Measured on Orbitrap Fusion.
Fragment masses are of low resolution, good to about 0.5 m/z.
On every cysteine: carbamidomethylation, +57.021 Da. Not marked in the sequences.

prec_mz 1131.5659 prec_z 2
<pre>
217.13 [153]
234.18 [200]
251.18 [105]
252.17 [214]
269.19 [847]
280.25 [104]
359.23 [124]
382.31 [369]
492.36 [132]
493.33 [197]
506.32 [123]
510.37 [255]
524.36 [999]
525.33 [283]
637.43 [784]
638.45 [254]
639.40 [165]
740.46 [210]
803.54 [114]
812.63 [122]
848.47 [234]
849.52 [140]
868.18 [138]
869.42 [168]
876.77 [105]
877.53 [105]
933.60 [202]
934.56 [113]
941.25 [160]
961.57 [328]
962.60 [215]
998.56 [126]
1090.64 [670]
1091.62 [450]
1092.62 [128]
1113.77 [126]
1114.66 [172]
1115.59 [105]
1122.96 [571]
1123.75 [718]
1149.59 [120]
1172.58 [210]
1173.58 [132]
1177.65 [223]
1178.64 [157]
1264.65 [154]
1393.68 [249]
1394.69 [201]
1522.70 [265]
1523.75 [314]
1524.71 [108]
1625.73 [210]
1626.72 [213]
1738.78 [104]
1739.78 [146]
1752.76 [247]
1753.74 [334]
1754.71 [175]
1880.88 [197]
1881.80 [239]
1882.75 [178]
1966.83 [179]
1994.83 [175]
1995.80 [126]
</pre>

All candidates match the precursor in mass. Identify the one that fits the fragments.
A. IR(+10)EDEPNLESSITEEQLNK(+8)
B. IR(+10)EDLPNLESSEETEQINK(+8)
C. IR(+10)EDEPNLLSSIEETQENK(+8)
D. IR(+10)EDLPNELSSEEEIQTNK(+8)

B

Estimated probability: 99%
Interpreted peaks:
  524.36 b4
  269.19 y2
  637.43 b5
  1090.64 b9
  1122.96 precursor-H2O++
  1091.62 b9 M+1
  382.31 y3
  1753.74 b15 M+1
  961.57 b8
  1523.75 b13 M+1
  525.33 b4 M+1
  1522.70 b13
  510.37 y4
  638.45 b5 M+1
  1393.68 b12
  1752.76 b15
  1881.80 b16 M+1
  848.47 b7
  1177.65 b10
  962.60 b8 M+1
  252.17 a2 or y2-NH3
  1626.72 y14 M+1
  1625.73 y14
  1172.58 y10
  740.46 y6
  933.60 a8
  1394.69 b12 M+1
  493.33 y4-NH3
  1880.88 b16
  869.42 y7
  639.40 y5
  1178.64 b10 M+1
  1264.65 b11
  849.52 b7 M+1
  492.36 y4-H2O
  1173.58 y10 M+1
  998.56 y8
  506.32 b4-H2O
  812.63 b14++
  251.18 y2-H2O
  1738.78 y15
  280.25 b2